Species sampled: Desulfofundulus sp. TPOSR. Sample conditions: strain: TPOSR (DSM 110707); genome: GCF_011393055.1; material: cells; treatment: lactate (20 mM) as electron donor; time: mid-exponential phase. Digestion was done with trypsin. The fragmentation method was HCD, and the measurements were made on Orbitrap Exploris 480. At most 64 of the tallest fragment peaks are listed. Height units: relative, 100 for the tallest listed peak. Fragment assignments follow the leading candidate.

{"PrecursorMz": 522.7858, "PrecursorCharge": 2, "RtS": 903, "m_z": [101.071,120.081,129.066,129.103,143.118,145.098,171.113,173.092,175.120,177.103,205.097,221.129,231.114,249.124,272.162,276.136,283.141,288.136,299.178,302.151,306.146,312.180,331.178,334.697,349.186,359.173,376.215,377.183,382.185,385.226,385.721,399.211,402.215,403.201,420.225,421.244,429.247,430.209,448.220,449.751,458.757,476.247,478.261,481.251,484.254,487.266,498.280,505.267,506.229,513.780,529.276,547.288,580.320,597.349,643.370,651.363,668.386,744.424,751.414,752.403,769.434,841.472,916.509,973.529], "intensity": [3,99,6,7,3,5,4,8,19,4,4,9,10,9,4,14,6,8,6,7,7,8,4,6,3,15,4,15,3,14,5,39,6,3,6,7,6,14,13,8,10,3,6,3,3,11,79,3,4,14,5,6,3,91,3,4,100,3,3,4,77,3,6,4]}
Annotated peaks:
m/z 101.071: a2
m/z 120.081: immonium F
m/z 129.066: b2
m/z 143.118: AV-CO internal
m/z 145.098: TA-CO internal
m/z 171.113: AV internal
m/z 173.092: TA internal
m/z 175.120: y1
m/z 177.103: GF-CO internal
m/z 205.097: GF internal
m/z 221.129: FT-CO internal
m/z 231.114: FT-H2O internal
m/z 249.124: FT internal
m/z 272.162: TAV internal
m/z 276.136: b3
m/z 288.136: GFT-H2O internal
m/z 299.178: y5++
m/z 306.146: GFT internal
m/z 312.180: y2
m/z 334.697: y6++
m/z 349.186: a4
m/z 359.173: b4-H2O
m/z 376.215: y7-H2O++
m/z 377.183: b4
m/z 382.185: y3-NH3
m/z 399.211: y3
m/z 420.225: a5
m/z 430.209: b5-H2O
m/z 448.220: b5
m/z 449.751: y8-H2O++
m/z 458.757: y8++
m/z 478.261: y9-H2O++
m/z 481.251: y4-NH3
m/z 487.266: y9++
m/z 498.280: y4
m/z 513.780: precursor-H2O++
m/z 529.276: b6-H2O
m/z 547.288: b6
m/z 580.320: y5-NH3
m/z 597.349: y5
m/z 651.363: y6-NH3
m/z 668.386: y6
m/z 752.403: y7-NH3
m/z 769.434: y7
m/z 916.509: y8
m/z 973.529: y9
Candidate peptides:
1) AGFTAVVSHR	0.99
Formula: C46H73N15O13 | Precursor error: +5.6 ppm | Precursor neutral mass: 1043.557 Da | Order not fixed by the main ion series: none